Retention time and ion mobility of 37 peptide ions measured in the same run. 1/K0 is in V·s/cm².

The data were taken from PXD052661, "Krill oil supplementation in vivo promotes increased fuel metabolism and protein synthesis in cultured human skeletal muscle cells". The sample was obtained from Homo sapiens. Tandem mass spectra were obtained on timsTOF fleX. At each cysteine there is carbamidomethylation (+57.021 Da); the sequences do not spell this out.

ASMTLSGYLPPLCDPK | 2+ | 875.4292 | 40.3 min | 0.988
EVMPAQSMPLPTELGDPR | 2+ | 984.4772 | 37.9 min | 1.033
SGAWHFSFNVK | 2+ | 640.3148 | 28.9 min | 0.876
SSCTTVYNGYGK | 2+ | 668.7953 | 11.5 min | 0.866
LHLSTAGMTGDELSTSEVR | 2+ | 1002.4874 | 25.6 min | 1.055
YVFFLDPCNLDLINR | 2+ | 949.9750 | 56.4 min | 1.039
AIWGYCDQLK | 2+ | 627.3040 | 27.2 min | 0.857
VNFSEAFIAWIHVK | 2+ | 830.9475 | 50.8 min | 1.043
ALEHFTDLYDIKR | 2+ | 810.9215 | 25.6 min | 0.992
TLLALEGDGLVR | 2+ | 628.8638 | 35.6 min | 0.875
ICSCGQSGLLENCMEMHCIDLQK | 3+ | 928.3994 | 32.0 min | 0.964
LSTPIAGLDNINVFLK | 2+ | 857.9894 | 52.8 min | 0.993
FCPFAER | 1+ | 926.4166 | 19.4 min | 1.274
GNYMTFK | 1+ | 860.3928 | 16.1 min | 1.212
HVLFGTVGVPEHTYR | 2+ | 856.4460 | 22.6 min | 1.014
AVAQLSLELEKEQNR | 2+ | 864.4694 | 23.1 min | 1.039
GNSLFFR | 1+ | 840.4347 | 24.1 min | 1.221
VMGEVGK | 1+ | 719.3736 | 8.1 min | 1.104
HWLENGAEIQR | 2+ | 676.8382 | 16.6 min | 0.888
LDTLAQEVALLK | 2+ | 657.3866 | 39.6 min | 0.882
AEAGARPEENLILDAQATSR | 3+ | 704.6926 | 24.0 min | 0.886
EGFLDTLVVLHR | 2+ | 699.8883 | 42.4 min | 0.922
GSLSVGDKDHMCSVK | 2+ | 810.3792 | 10.9 min | 0.962
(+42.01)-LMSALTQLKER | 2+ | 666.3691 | 50.3 min | 0.913
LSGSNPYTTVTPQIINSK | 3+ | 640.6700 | 29.2 min | 0.865
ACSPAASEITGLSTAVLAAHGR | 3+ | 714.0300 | 35.3 min | 0.913
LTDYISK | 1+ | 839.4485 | 13.6 min | 1.218
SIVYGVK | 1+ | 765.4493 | 14.4 min | 1.149
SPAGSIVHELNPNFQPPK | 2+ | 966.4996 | 29.5 min | 1.088
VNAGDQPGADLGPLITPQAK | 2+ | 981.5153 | 31.7 min | 1.034
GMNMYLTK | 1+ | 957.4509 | 19.1 min | 1.269
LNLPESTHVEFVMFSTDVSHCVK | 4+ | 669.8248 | 40.2 min | 0.868
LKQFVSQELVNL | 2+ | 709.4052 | 36.2 min | 0.913
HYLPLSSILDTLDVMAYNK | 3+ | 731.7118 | 58.1 min | 0.917
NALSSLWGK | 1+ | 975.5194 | 29.4 min | 1.266
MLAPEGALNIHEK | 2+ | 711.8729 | 22.1 min | 0.958
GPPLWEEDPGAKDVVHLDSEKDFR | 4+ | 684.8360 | 29.5 min | 0.857